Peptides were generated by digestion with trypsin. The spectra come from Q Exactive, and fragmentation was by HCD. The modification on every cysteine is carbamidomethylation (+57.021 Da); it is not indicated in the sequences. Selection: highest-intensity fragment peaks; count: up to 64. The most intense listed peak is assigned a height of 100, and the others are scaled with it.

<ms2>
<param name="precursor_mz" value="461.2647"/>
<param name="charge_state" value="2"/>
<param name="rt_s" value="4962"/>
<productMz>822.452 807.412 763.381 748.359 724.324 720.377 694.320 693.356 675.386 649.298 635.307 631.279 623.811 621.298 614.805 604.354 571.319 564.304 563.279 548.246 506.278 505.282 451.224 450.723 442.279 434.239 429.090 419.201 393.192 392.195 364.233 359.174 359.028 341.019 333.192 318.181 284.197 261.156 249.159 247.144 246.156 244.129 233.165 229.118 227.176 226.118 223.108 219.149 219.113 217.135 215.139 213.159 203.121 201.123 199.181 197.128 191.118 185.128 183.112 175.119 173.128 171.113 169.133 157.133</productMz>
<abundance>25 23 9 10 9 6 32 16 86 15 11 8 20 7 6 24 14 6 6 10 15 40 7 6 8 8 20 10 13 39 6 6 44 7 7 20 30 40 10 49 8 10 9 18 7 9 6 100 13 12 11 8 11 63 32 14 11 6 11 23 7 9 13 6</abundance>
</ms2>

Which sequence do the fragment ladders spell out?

For the precursor at m/z 461.2647 in charge state 2+, the neutral mass is 920.515 Da.

The y-ion series, read from the C-terminus, with a start of 19.018 (water plus a proton):
y2 261.156: +242.138 = maybe E + L/I, or K + N; order not shown
y3 392.195: +131.039 = M
y4 505.282: +113.087 = L/I
y5 604.354: +99.072 = V
y6 675.386: +71.032 = A
y7 822.452: +147.066 = F
From the last y ion to the intact peptide (MH+): 99.07 = V

Series: b; read from: N-terminus; start: a proton (1.007):
b2 247.144: +246.137 = maybe F + V; order not shown
b3 318.181: +71.037 = A

These steps get as far as VFAVLM[242.138 Da], leaving the gaps open. Leu and Ile weigh the same, so both are written L.

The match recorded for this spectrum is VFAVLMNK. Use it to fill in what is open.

NK accounts for the 242.138 gap (calc. 242.138).
The whole peptide comes to 920.515 Da, against 920.515 measured.

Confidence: 99%
Fragment matches: 261.156 (y2), 392.195 (y3), 505.282 (y4), 604.354 (y5), 675.386 (y6), 822.452 (y7), 247.144 (b2), 318.181 (b3), 244.129 (y2-NH3), 219.149 (a2), 284.197 (int. AVL), 359.174 (int. LMN)